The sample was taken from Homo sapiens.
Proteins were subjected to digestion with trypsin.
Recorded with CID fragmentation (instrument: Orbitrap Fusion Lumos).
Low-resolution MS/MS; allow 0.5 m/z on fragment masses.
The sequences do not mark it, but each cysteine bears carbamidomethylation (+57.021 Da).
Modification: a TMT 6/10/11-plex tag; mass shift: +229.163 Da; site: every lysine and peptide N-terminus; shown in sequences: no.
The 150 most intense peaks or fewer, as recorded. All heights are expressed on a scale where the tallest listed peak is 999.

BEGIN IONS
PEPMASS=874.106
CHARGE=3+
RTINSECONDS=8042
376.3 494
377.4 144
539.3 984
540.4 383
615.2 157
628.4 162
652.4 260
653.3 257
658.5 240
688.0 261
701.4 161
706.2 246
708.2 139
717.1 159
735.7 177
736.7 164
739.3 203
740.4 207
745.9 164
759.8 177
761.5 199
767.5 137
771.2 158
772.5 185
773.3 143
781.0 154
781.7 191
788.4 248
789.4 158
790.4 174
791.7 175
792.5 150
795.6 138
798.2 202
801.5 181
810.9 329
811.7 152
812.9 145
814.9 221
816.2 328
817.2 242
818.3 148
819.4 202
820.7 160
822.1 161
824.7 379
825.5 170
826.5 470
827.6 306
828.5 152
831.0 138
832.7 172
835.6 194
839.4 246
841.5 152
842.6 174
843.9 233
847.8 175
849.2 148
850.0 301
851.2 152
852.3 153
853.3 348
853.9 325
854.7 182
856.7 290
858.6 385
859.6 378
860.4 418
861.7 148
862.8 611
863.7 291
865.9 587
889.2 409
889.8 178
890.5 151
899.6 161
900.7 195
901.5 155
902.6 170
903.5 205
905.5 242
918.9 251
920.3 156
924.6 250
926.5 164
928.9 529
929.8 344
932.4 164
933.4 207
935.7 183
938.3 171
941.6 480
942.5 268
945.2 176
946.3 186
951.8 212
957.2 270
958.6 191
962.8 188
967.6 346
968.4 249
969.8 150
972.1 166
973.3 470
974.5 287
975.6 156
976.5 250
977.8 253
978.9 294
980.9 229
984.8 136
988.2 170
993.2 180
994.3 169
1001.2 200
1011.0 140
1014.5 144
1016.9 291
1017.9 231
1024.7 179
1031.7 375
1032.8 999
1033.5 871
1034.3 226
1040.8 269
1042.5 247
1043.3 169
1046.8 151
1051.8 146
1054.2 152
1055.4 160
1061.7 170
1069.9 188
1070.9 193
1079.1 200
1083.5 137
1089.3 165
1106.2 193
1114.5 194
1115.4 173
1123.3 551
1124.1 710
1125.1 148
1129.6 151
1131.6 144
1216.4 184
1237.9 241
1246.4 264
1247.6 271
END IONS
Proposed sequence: GNWAMLEGSAGADASFSSLYK
Confidence in the match: 0.90
PTMs: only the fixed ones | Theoretical neutral mass: 2619.3045 Da | Explained intensity: 18% | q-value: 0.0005 | Source protein: tRNA (guanine-N(7)-)-methyltransferase non-catalytic subunit WDR4 (WDR4, P57081) | Measured neutral mass: 2619.296 Da
What each peak is: 376.3: y1 | 377.4: y1 isotope | 539.3: y2 | 540.4: y2 isotope | 652.4: y3 or b11(2+) | 658.5: b4 | 688.0: y11(2+) or b12(2+) | 781.0: b14(2+) | 795.6: y14(2+) | 824.7: b15(2+) | 826.5: y5 | 827.6: y5 isotope | 860.4: y15(2+) | 902.6: b6 | 941.6: b17(2+) | 1014.5: b7-17 | 1031.7: b7 | 1123.3: b20(2+) | 1131.6: y8